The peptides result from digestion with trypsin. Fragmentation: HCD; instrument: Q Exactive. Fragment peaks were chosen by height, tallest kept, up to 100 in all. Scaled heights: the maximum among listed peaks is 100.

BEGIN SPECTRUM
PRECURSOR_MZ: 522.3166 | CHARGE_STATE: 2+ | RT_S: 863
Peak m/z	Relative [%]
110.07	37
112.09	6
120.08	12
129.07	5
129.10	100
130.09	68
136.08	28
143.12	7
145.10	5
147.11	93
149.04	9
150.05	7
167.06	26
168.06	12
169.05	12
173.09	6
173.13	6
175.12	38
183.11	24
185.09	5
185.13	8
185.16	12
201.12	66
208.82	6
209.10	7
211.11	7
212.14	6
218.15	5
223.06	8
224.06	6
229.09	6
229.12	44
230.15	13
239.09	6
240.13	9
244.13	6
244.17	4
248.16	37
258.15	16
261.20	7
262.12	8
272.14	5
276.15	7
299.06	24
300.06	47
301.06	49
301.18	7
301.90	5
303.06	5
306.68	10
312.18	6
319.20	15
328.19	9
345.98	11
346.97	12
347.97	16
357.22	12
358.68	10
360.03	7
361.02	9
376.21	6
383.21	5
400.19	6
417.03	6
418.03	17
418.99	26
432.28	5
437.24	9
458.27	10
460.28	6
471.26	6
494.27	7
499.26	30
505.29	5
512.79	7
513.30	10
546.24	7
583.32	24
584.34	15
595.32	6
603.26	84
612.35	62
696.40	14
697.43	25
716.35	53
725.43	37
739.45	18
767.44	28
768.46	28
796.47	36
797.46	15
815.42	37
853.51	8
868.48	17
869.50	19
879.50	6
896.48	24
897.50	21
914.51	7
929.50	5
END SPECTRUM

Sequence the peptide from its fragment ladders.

Neutral precursor mass: 1042.619 Da, from m/z 522.3166 at charge 2+.

Reading the y ions from the C-terminus, with water plus a proton (19.018) as the start:
y1 147.11: +128.09 = K
y2 248.16: +101.05 = T
y3 319.20: +71.04 = A
y4 432.28: +113.08 = L/I
From the last y ion to the whole peptide (MH+): 611.35 = an unread stretch

b series (read from the N-terminus; start 1.007, a proton):
b2 272.14: +271.13 = maybe D + R; order not shown
b3 400.19: +128.05 = Q
b4 499.26: +99.07 = V
b5 612.35: +113.09 = L/I
b6 725.43: +113.08 = L/I
b7 796.47: +71.04 = A
Step from the final b ion to the whole peptide (MH+ - H2O): 229.15 = maybe K + T; order not shown

So far the sequence reads (271.13 Da)QVLLATK, with masses in place of the unread parts. L = Leu or Ile.

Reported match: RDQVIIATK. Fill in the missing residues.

The gap of 271.13 is RD, calculated 271.128.
The whole peptide comes to 1042.613 Da, against 1042.619 measured.

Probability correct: 99%
Fragment matches: 147.11: y1 | 248.16: y2 | 319.20: y3 | 432.28: y4 | 272.14: b2 | 400.19: b3 | 499.26: b4 | 612.35: b5 | 306.68: b5(2+) | 725.43: b6 | 796.47: b7 | 129.10: y1-H2O | 130.09: y1-NH3 | 230.15: y2-H2O | 301.18: y3-H2O | 869.50: y8-H2O | 595.32: b5-NH3 | 879.50: b8-H2O | 471.26: a4 | 697.43: a6 | 513.30: prec-H2O(2+) | 112.09: imm R-NH3